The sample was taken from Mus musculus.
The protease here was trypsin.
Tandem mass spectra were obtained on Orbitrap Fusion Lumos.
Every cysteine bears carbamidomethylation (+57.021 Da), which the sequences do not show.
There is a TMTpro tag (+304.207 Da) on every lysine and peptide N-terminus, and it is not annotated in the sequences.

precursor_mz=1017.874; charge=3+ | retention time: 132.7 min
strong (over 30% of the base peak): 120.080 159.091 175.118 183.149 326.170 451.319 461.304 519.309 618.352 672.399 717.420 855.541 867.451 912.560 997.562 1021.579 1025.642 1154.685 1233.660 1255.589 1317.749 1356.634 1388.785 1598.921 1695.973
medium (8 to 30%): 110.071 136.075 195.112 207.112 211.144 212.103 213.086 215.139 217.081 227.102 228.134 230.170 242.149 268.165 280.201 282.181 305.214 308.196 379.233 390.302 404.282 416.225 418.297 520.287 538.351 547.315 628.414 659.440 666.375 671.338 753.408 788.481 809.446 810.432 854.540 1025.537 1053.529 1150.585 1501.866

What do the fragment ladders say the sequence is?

The precursor, m/z 1017.874 with charge state 3+, has neutral mass 3050.600 Da.

y ladder (C-terminus first), start = water + proton (19.018):
y1 175.118: +156.100 = R
y? 628.414: +453.296 = an open gap
y? 855.541: +227.127 = a gap consistent with A + R, or L/I + N, or Q + V
y? 912.560: +57.019 = G
y? 1025.642: +113.082 = L/I
y? 1154.685: +129.043 = E
y? 1317.749: +163.064 = Y
y? 1388.785: +71.036 = A
y? 1501.866: +113.081 = L/I
y? 1598.921: +97.055 = P
y? 1695.973: +97.052 = P
Interval from the last y ion to the full peptide (MH+): 1355.63 = an open gap

Beginning at a proton (1.007), read the b ions from the N-terminus:
b1 404.282: +403.275 = V with the terminal +304.21
b2 519.309: +115.027 = D
b3 666.375: +147.066 = F
b4 753.408: +87.033 = S
b5 810.432: +57.024 = G
b6 867.451: +57.019 = G
b7 1053.529: +186.078 = W
b9 1255.589: +202.060 = a gap consistent with A + M, or D + S
b10 1356.634: +101.045 = T

Sequence with mass gaps: VDFSGGW[202.060 Da]TPPLAYELG[227.127 Da][453.296 Da]R. Leu and Ile weigh the same, so both are written L.

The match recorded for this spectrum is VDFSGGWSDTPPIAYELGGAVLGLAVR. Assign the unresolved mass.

202.060 Da is SD, whose residues add up to 202.059.
227.127 Da is GAV, whose residues add up to 227.127.
453.296 Da is LGLAV, whose residues add up to 453.295.
Whole peptide: calculated 3050.604 Da, measured 3050.600.

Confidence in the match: 99%
Peak labels: 912.560 y10; 867.451 b6; 1025.642 y11; 1388.785 y14; 1317.749 y13; 1255.589 b9; 159.091 immonium W; 120.080 immonium F; 175.118 y1; 1598.921 y16; 1695.973 y17; 519.309 b2; 855.541 y9; 1154.685 y12; 183.149 internal PI-CO; 1356.634 b10; 379.233 internal PPIA; 136.075 immonium Y; 305.214 whole tag; 753.408 b4; 308.196 internal PPI; 404.282 b1; 1053.529 b7; 211.144 internal PI; 628.414 y6; 666.375 b3; 1025.537 a7; 282.181 internal PIA; 810.432 b5; 195.112 internal PP; 217.081 internal DT; 671.338 internal PPIAYE; 228.134 internal LGG; 242.149 internal GLA; 1501.866 y15